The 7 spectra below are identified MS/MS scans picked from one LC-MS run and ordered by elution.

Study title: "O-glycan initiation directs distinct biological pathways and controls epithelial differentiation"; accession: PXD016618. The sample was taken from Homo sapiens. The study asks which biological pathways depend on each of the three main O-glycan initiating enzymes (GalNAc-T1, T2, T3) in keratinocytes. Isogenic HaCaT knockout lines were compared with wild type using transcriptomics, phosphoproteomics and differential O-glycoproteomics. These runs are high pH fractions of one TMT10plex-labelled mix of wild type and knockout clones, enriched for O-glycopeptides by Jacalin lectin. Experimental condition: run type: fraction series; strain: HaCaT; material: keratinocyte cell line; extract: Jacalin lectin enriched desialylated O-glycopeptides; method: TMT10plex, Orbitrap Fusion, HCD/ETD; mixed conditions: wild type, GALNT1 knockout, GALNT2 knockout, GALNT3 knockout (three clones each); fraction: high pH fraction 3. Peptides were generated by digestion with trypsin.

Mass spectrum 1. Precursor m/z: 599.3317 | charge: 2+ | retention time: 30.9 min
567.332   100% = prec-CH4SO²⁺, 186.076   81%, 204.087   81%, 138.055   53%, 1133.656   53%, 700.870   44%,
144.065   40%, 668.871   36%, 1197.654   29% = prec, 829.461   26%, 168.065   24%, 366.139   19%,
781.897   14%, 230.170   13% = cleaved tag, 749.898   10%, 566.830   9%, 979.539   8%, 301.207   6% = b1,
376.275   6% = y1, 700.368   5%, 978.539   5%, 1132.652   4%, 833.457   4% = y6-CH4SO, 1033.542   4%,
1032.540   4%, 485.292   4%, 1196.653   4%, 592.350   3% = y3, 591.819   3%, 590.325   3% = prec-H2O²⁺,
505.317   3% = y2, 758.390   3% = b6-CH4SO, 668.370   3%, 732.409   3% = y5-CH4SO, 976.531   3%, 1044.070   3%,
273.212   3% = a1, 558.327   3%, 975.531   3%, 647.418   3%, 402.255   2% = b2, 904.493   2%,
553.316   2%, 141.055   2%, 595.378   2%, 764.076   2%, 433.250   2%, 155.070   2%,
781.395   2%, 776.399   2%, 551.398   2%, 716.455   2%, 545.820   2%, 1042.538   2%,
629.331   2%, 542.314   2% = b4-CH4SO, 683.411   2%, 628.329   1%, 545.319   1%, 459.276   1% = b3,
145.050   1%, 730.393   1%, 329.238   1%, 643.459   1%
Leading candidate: (tmt)-ATGM(ox)SEK(tmt), 0.90
Precursor mass error: +1.0 ppm
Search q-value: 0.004

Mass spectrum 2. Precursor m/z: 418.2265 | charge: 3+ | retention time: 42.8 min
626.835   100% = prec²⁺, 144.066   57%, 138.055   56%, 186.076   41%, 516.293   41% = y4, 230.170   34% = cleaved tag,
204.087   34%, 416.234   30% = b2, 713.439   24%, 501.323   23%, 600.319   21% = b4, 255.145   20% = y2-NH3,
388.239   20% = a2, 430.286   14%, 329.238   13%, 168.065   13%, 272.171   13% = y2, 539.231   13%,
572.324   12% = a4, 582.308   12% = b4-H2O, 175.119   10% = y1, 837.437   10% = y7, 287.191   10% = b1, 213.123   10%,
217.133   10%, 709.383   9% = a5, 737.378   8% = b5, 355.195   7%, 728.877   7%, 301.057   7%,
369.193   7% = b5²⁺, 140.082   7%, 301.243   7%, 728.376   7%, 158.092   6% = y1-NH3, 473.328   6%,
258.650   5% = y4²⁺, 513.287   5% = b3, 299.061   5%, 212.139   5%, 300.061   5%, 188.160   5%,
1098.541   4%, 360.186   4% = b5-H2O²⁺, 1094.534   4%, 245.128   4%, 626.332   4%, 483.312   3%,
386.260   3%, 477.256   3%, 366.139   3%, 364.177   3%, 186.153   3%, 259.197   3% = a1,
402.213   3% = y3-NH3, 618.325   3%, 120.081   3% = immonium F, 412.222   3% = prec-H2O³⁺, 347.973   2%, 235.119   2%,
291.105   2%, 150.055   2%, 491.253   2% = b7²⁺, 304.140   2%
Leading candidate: (tmt)-GEPSHPFPR, 0.99
Precursor mass error: +1.1 ppm
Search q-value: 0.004

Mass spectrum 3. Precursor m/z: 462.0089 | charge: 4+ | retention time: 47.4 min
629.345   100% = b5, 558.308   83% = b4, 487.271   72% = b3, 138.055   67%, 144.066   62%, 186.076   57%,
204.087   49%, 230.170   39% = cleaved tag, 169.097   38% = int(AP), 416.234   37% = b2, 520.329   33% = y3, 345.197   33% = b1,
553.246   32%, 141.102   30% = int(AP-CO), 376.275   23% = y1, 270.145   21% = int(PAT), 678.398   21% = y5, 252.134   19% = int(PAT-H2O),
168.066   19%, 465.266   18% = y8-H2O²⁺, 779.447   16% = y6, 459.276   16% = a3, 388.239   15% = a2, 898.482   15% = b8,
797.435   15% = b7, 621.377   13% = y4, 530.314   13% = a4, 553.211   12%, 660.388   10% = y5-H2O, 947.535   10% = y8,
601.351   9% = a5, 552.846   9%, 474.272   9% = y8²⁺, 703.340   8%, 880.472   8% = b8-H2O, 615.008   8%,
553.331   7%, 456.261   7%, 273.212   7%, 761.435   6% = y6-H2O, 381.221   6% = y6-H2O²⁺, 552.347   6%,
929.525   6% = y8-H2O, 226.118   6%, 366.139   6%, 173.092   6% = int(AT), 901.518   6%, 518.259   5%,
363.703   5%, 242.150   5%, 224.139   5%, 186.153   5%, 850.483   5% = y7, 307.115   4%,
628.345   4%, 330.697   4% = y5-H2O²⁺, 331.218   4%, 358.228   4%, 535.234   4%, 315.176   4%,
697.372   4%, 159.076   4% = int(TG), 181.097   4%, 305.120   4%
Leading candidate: (tmt)-DAAAAPATPATGTGSK(tmt), 0.99
Precursor mass error: +1.1 ppm
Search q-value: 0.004

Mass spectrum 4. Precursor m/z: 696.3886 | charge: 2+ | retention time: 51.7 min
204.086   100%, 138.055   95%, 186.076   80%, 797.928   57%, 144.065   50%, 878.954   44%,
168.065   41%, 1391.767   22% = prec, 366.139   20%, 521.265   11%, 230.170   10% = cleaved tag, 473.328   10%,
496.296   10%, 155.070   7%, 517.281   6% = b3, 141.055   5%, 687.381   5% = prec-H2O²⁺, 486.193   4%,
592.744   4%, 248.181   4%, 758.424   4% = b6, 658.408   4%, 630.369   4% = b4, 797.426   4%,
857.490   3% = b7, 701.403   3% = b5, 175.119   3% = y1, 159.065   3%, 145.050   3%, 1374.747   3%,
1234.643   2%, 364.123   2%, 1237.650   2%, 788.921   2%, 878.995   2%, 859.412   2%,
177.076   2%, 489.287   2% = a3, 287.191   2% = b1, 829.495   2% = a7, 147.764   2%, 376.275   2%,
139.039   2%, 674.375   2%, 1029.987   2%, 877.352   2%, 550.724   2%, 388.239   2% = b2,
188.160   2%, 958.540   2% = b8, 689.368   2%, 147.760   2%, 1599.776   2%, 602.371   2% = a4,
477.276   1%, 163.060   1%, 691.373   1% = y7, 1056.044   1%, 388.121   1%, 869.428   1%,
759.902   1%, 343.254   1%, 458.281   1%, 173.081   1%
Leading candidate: (tmt)-GTELAGVTTTGR, 0.90
Precursor mass error: +0.5 ppm
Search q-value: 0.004

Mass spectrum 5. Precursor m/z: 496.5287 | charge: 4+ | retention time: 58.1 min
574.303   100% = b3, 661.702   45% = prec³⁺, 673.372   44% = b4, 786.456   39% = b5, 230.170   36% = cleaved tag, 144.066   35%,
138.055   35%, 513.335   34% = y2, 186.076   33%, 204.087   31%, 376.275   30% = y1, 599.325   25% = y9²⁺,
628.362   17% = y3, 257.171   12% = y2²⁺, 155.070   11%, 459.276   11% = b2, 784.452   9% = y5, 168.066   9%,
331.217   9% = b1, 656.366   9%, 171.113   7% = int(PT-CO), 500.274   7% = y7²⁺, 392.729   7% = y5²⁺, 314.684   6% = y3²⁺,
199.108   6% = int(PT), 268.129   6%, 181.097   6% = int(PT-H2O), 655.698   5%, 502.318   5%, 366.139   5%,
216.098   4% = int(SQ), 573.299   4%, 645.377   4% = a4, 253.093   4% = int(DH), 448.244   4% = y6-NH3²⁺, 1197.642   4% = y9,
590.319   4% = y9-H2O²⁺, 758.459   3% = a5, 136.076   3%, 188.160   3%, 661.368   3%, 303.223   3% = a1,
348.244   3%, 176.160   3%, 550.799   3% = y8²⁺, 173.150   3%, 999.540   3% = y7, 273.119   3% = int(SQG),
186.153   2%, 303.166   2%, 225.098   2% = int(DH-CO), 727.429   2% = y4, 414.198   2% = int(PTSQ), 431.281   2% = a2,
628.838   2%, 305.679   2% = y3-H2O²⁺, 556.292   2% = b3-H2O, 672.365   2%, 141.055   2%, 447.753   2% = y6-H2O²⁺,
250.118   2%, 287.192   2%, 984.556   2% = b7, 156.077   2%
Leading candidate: (tmt)-TQDVLPTSQGVDHK(tmt), 0.99
Precursor mass error: +0.9 ppm
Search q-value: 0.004

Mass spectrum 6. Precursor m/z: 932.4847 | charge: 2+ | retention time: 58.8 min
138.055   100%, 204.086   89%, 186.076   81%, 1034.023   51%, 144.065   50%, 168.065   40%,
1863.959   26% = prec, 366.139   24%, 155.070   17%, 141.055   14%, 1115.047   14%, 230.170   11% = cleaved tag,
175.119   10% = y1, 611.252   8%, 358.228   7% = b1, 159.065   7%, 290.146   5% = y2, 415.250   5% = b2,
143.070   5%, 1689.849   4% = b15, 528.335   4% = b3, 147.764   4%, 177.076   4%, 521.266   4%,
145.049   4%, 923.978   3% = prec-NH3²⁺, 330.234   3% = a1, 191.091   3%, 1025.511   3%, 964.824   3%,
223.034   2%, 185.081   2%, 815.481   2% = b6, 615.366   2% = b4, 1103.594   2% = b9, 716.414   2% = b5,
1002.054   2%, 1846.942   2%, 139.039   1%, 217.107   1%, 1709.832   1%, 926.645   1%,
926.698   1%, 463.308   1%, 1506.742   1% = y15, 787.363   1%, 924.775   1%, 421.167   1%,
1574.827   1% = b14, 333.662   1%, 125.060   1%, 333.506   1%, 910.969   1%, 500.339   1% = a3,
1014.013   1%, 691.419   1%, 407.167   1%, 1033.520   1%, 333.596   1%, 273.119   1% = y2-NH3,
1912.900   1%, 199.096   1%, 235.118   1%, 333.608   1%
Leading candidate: (tmt)-QGLSTVSNSGLTAEDR, 0.90
Precursor mass error: +0.6 ppm
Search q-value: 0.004

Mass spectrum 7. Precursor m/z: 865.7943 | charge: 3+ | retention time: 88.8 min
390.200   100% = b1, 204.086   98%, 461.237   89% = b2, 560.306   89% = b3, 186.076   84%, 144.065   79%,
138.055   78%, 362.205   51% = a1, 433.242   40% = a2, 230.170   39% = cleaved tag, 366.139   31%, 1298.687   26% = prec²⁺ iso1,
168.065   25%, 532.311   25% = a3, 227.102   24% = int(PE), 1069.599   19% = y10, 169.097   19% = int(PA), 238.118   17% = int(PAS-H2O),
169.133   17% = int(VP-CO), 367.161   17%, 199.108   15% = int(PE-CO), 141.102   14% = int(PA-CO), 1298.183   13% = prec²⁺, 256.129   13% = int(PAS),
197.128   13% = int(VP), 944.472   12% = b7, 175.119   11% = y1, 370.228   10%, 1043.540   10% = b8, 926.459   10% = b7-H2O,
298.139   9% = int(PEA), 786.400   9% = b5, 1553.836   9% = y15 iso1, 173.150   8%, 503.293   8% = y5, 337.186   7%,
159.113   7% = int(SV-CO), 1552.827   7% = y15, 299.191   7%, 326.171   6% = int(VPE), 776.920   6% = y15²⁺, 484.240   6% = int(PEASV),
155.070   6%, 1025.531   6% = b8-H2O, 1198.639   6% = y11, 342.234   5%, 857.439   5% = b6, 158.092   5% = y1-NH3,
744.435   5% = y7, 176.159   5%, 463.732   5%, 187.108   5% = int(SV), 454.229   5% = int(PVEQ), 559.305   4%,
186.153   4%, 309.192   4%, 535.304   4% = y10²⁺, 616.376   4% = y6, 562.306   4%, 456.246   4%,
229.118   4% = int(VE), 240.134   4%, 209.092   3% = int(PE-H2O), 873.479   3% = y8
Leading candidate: (tmt)-C(cam)AVPEASVPASVEPVEQLGSALR, 0.99
Precursor mass error: +1.3 ppm
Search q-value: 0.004